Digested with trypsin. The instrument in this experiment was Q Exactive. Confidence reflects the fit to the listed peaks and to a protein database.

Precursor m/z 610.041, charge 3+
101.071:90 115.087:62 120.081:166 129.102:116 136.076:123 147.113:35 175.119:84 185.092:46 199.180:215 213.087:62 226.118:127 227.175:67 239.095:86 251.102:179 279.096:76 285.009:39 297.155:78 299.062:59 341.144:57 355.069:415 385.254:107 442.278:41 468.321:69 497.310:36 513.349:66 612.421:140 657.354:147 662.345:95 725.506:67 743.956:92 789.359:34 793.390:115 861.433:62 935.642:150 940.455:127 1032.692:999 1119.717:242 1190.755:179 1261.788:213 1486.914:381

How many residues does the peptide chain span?
17 residues.

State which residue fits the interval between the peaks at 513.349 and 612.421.
The spacing of 99.072 matches valine (V), whose residue mass is 99.068.

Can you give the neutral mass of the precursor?
The m/z less the proton mass (1.00728), all multiplied by 3, is 1827.101 Da.

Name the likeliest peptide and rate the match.
#1 IIDPQAASPPLIVKPLR (0.99)

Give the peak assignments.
{"101.071": "immonium Q", "175.119": "y_1", "185.092": "internal SP", "199.180": "a_2", "213.087": "internal DP", "226.118": "internal PQ", "227.175": "b_2", "297.155": "internal PQA", "341.144": "internal DPQ", "385.254": "y_3", "468.321": "y_8^2", "513.349": "y_4", "612.421": "y_5", "725.506": "y_6", "743.956": "y_14^2", "935.642": "y_8", "1032.692": "y_9", "1119.717": "y_10", "1190.755": "y_11", "1261.788": "y_12", "1486.914": "y_14"}

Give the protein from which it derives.
Bent, isoform F (bt, D1YSG0), residues 7639 to 7655.

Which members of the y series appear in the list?
y1, y3, y4, y5, y6, y8, y9, y10, y11, y12 and y14.

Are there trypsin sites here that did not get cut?
None present.